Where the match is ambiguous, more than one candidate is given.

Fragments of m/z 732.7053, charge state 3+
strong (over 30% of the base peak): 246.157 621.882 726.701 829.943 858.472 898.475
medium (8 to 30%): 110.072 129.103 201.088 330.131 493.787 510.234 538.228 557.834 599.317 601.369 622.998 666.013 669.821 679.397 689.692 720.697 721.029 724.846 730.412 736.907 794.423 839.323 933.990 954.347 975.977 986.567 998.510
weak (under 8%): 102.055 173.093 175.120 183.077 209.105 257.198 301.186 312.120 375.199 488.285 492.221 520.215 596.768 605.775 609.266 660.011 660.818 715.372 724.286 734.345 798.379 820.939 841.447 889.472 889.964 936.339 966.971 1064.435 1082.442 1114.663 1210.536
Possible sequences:
- EAEAHADDDKKKQELIEAR 99%
Elemental formula: C91H150N28O35
Calculated monoisotopic mass: 2195.0818 Da
Cleavages seen: 18 of 18
Protein match: Chaperone protein DnaK (dnaK, Q72DW8)
Organism: Nitratidesulfovibrio vulgaris
Stretches of unproven order: none
Ion assignments:
726.701 → p-18^3
829.943 → y14^2
858.472 → y7
898.475 → y15^2
621.882 → y10^2
246.157 → y2
986.567 → y8
730.412 → y6
794.423 → y13^2
622.998 → y16^3
954.347 → b9
933.990 → y16^2
679.397 → y11^2
538.228 → b5
493.787 → y8^2
669.821 → b12^2
975.977 → b17^2
557.834 → y9^2
601.369 → y5
666.013 → y17^3
201.088 → b2
689.692 → y18^3
510.234 → a5
736.907 → y12^2
330.131 → b3
998.510 → y17^2
110.072 → immonium H
724.846 → b13-18^2
839.323 → b8
1082.442 → b10
173.093 → a2
605.775 → b11^2
175.120 → y1
488.285 → y4
936.339 → b9-18
660.818 → b12-18^2
312.120 → b3-18
183.077 → b2-18
520.215 → b5-18
609.266 → b6
966.971 → b17-18^2
596.768 → b11-18^2
1210.536 → b11
798.379 → b14^2
724.286 → b7
375.199 → y3
1064.435 → b10-18
1114.663 → y9
209.105 → int AH
889.964 → y15-17^2
102.055 → a1
257.198 → int KK
301.186 → y5^2
889.472 → y15-18^2
841.447 → y7-17
820.939 → y14-18^2

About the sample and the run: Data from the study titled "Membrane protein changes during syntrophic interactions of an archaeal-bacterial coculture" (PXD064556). Species in the dataset: Nitratidesulfovibrio vulgaris str. Hildenborough and Methanococcus maripaludis S2. Sample conditions: material: whole cells; medium: CCMA medium, anaerobic, 37 °C; time: stationary phase. The protein sample was treated with trypsin for digestion. Run on Orbitrap Exploris 480, fragmented with HCD.